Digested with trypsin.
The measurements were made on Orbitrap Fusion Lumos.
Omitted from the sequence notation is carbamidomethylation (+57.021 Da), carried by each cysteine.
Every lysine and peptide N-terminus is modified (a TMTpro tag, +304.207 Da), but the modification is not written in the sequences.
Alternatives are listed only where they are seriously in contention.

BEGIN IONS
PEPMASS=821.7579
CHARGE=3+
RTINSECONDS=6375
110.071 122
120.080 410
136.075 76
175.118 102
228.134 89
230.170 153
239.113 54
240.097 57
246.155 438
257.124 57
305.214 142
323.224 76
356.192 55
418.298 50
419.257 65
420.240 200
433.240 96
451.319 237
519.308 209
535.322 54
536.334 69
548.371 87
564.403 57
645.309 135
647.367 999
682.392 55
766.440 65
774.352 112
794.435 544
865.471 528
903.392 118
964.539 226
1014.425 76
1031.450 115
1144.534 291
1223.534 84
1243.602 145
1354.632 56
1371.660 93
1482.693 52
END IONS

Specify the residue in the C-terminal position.
R, arginine.

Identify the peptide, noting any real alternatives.
DVQFAVQQVLQEEHFDAR
Estimated confidence: secure
Runners-up: none close

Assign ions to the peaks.
ion	m/z
y1	175.118
y2	246.155
y5	645.309
y6	774.352
y7	903.392
y8	1031.450
y9	1144.534
y10	1243.602
y11	1371.660
b1	420.240
b2	519.308
b3	647.367
b4	794.435
b5	865.471
b6	964.539
y8-17	1014.425
y11-17	1354.632
y12-17	1482.693
a4	766.440
internal VQ	228.134
internal QQ	257.124
internal VQQ	356.192
H immonium	110.071
F immonium	120.080
whole tag	305.214

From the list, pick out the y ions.
y1, y2, y5, y6, y7, y8, y9, y10 and y11.

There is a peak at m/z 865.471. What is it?
The identity of the m/z 865.471 peak is b5: the first 5 residues (DVQFA), charge 1+.